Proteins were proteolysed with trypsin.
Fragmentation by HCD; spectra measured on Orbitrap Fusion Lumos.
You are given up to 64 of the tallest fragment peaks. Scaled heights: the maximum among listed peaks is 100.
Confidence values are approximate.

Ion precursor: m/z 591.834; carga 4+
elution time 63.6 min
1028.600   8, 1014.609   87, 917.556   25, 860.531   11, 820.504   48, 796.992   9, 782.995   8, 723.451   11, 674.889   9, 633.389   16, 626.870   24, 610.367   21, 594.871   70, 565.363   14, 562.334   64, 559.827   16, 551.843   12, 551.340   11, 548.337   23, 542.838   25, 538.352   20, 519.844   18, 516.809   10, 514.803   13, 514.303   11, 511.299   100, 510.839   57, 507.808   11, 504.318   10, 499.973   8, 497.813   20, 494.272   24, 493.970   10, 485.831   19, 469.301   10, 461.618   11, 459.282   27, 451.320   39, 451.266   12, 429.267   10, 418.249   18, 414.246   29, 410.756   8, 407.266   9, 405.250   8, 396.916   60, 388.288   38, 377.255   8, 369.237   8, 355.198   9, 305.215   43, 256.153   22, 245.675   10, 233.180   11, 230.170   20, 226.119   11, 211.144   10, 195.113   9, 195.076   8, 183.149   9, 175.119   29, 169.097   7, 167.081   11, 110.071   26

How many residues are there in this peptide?
Residue count: 15.

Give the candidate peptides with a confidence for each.
1. [+304.2071]-M[+15.9949]RK[+304.2071]ET[+79.9663]PPPLVPPAAR (confidence 0.99)

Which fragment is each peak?
175.119	y1
414.246	y4
511.299	y5
256.153	y5^2+
610.367	y6
723.451	y7
820.504	y8
410.756	y8^2+
917.556	y9
459.282	y9^2+
1014.609	y10
507.808	y10^2+
494.272	y5-NH3
626.870	b5-H3PO4^2+
405.250	internal-PPPL
407.266	internal-PPLV
504.318	internal-PPPLV
305.215	whole tag

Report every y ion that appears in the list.
y1, y4, y5, y6, y7, y8, y9 and y10.

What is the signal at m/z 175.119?
The m/z 175.119 peak is y1, meaning the last residue (R), charge 1+.

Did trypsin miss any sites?
2, on the C-terminal side of R2 and K3.

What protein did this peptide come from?
Methylosome protein WDR77 (WDR77, Q9BQA1), residues 1 to 15.